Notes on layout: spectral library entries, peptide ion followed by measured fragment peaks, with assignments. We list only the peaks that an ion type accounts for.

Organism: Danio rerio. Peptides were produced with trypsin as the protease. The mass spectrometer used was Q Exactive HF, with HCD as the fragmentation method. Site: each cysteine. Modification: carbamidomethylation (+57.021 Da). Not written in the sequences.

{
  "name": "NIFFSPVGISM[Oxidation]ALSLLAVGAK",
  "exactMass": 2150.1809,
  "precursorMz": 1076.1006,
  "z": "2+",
  "masses": [120.081, 129.103, 147.113, 169.134, 197.129, 200.140, 228.135, 235.108, 254.151, 267.150, 275.172, 295.145, 341.183, 367.236, 374.241, 375.203, 382.177, 445.279, 454.268, 522.273, 558.364, 581.308, 591.295, 592.281, 609.305, 671.450, 758.483, 771.953, 815.468, 815.969, 871.572, 975.528, 1089.642, 1112.671, 1176.669, 1282.778, 1289.757, 1346.780, 1445.839, 1478.898, 1542.896, 1565.937, 1629.930, 1777.007],
  "heights": [0.44, 0.09, 0.08, 0.10, 0.10, 0.78, 0.98, 0.06, 0.08, 0.11, 0.32, 0.14, 0.06, 0.09, 0.19, 1.00, 0.24, 0.22, 0.09, 0.14, 0.14, 0.10, 0.07, 0.08, 0.18, 0.08, 0.25, 0.46, 0.13, 0.14, 0.11, 0.06, 0.09, 0.28, 0.56, 0.22, 0.10, 0.38, 0.06, 0.45, 0.67, 0.18, 0.33, 0.12],
  "ann": ["Imm-F", "y1-H2O", "y1", "internal PV-CO", "internal PV", "a2", "b2", "internal FS", "internal PVG", "internal FF-CO", "y3", "internal FF", "internal SPVG", "internal PVGI", "y4", "b3", "internal FFS", "y5", "internal PVGIS", "b4", "y6", "a5", "b5-H2O", "b5-NH3", "b5", "y7", "y8", "y16++", "y17++", "y17++ isotope", "y9", "b9", "y11", "y12-CH4SO", "y12", "y14-CH4SO", "y13", "y14", "y15", "y16-CH4SO", "y16", "y17-CH4SO", "y17", "y18"]
}
Estimated confidence: very strong

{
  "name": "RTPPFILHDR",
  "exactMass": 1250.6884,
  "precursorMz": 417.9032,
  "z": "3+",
  "masses": [110.072, 120.081, 175.119, 178.109, 214.106, 226.635, 258.153, 290.146, 427.207, 540.292, 571.333, 599.336, 653.373, 684.418, 712.412],
  "heights": [0.38, 1.00, 0.99, 0.28, 0.28, 0.17, 0.17, 0.21, 0.63, 0.76, 0.33, 0.80, 0.25, 0.24, 0.21],
  "ann": ["Imm-H", "Imm-F", "y1", "b3++", "y3++", "b4++", "b2", "y2", "y3", "y4", "a5", "b5", "y5", "a6", "b6"]
}
Estimated confidence: very strong

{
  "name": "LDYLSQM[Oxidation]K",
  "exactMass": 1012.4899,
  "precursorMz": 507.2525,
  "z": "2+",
  "masses": [129.103, 130.087, 136.076, 147.113, 201.123, 229.118, 294.147, 392.183, 445.242, 509.240, 558.328, 622.326, 785.387, 836.416, 900.418],
  "heights": [0.30, 0.10, 1.00, 0.18, 0.17, 0.19, 0.08, 0.10, 0.10, 0.25, 0.05, 0.10, 0.14, 0.09, 0.13],
  "ann": ["y1-H2O", "y1-NH3", "Imm-Y", "y1", "a2", "b2", "y2", "b3", "y4-CH4SO", "y4", "y5-CH4SO", "y5", "y6", "y7-CH4SO", "y7"]
}
Estimated confidence: very strong

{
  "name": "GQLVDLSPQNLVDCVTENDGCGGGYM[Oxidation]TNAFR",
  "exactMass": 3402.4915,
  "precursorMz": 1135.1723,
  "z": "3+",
  "masses": [120.081, 136.076, 175.119, 186.087, 299.172, 322.186, 398.242, 608.318, 626.348, 713.379, 755.349, 918.421, 1025.479, 1032.460, 1089.468, 1242.531, 1306.527, 1346.058, 1421.554, 1535.589, 1664.675, 1765.696],
  "heights": [0.24, 0.88, 0.73, 0.60, 0.58, 0.30, 0.24, 0.23, 0.22, 0.36, 0.35, 0.35, 0.55, 0.48, 1.00, 0.32, 0.65, 0.36, 0.38, 0.59, 0.34, 0.60],
  "ann": ["Imm-F", "Imm-Y", "y1", "b2", "b3", "y2", "b4", "y5", "b6", "b7", "y6", "y7", "y10-CH4SO", "y9", "y10", "y12-CH4SO", "y12", "y24++", "y13", "y14", "y15", "y16"]
}
Estimated confidence: very strong